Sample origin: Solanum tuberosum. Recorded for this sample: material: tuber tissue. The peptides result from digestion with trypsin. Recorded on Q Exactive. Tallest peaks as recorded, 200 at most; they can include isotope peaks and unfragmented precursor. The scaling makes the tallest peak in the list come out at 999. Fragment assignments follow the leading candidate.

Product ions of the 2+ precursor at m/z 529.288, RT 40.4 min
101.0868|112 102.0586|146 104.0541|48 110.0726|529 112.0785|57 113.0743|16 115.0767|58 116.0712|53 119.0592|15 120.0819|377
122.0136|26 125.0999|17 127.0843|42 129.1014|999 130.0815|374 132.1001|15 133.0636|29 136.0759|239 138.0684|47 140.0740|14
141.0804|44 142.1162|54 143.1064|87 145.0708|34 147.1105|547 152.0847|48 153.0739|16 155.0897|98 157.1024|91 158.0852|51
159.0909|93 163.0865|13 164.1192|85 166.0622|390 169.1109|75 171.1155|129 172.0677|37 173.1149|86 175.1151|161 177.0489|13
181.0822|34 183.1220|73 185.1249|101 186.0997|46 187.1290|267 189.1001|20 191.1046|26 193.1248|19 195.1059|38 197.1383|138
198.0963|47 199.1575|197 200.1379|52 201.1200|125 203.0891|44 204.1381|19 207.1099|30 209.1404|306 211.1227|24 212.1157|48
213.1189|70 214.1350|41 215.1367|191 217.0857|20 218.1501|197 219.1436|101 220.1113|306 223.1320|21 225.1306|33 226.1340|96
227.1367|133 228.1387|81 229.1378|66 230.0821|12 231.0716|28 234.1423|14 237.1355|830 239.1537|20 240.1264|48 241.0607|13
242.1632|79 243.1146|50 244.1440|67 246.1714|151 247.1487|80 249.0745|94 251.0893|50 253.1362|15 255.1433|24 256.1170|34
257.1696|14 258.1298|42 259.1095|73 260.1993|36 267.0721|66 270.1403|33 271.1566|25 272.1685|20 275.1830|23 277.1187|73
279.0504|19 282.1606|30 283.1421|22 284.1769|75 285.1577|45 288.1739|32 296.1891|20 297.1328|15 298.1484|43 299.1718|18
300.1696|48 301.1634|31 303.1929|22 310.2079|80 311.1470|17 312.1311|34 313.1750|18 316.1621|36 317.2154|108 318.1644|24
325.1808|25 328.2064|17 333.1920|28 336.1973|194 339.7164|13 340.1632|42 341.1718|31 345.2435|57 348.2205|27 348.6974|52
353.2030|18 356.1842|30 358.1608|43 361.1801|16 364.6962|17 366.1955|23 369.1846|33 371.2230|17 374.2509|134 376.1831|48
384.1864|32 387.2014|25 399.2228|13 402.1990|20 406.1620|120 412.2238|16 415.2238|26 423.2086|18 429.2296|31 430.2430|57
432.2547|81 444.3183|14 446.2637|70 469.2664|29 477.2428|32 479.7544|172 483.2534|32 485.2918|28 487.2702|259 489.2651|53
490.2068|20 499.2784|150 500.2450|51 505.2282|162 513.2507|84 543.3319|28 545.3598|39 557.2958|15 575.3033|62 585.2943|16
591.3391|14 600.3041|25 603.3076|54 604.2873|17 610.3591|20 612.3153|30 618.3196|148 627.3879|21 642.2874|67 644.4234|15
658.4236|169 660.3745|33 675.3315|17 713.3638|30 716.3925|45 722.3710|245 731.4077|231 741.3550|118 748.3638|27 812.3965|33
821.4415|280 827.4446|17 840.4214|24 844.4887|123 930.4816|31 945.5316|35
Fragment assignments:
ion	m/z
y(1)	147.1105
y(2)	218.1501
y(3)	317.2154
y(4)	446.2637
y(5)	575.3033
y(6)	722.3710
y(7)	821.4415
y(8)^2	479.7544
b(2)	237.1355
b(3)	336.1973
b(5)	612.3153
b(6)	741.3550
b(7)	840.4214
y(1)-H2O	129.1014
y(2)-H2O	200.1379
y(2)-NH3	201.1200
y(4)-NH3	429.2296
y(5)-H2O	557.2958
a(2)	209.1404
a(6)	713.3638
EEV internal	358.1608
FEE internal	406.1620
VFEE internal	505.2282
imm(H)	110.0726
imm(F)	120.0819
Call: VHVFEEVAK (very strong)
Modified residues: none
Molecular formula: C49H76N12O14
Matched intensity: 36%
Backbone bonds with an ion: 8 of 8
Precursor neutral mass: 1056.561 Da
Order not fixed by the main ion series: none